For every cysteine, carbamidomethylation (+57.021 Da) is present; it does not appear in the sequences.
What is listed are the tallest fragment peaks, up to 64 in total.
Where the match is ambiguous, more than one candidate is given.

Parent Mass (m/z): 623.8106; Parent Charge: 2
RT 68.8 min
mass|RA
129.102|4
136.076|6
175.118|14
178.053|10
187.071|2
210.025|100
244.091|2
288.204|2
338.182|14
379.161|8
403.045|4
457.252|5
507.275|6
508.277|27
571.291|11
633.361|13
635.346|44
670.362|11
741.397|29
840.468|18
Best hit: GEGYVAVNPQGR
Confidence: 0.60
Close rivals: GADYVAVNPQGR (0.35)
Matched peaks (best match):
| m/z | ion |
|---|---|
| 136.076 | imm(Y) |
| 175.118 | y1 |
| 187.071 | b2 |
| 244.091 | b3 |
| 457.252 | y4 |
| 571.291 | y5 |
| 670.362 | y6 |
| 741.397 | y7 |
| 840.468 | y8 |

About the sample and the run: Sample origin: Pseudomonas putida KT2440. Conditions of this sample: strain: PaW85 (KT2440 isogenic); material: whole cells; genotype: truA deletion; medium: M9 glucose + casamino acids; time: mid-log phase. The protease used was trypsin. The instrument in this experiment was LTQ Orbitrap XL.